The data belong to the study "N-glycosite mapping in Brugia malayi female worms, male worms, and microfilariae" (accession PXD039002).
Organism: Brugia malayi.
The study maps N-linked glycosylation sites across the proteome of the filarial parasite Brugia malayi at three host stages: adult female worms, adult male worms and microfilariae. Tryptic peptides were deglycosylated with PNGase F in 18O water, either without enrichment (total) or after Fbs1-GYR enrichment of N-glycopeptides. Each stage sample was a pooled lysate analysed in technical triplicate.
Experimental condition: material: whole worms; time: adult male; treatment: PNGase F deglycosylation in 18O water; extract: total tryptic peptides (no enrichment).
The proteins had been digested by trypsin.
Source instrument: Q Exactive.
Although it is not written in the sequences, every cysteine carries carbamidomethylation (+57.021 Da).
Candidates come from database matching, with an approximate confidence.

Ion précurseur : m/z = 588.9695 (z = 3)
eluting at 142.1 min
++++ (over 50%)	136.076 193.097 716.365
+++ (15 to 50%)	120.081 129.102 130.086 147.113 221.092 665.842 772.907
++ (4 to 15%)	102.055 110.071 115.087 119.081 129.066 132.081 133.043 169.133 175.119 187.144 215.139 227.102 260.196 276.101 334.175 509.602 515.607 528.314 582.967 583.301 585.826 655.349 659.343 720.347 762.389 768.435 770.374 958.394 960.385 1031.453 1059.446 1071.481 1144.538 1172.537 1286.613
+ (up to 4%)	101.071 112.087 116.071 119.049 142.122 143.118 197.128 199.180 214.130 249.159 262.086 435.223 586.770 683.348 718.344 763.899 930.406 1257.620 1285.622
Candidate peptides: {"GYLTCN(deam)GRPESGVLIK": "very strong, 98%"}
PTMs: deamidation on N6
Formula: C76H125N21O25S
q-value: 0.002
Protein match: Bm2684 (bma-ttr-5.1, A0A0K0J707)
Residues: 34-49
Protein's organism: Brugia malayi
Fragment ions: imm(E) (102.055) | imm(R-NH3) (112.087) | y1-H2O (129.102) | y1-NH3 (130.086) | imm(C(cam)) (133.043) | imm(Y) (136.076) | y1 (147.113) | y3++ (187.144) | a2 (193.097) | int LT-H2O (197.128) | int GR (214.130) | int LT (215.139) | b2 (221.092) | int PE (227.102) | y2 (260.196) | int TC (262.086) | b3 (334.175) | b4 (435.223) | y14+++ (515.607) | y10++ (528.314) | precursor-H2O+++ (582.967) | precursor-H2O+++ M+1 (583.301) | y11++ (585.826) | y12++ (665.842) | y13++ (716.365) | y14-H2O++ (763.899) | y14++ (772.907)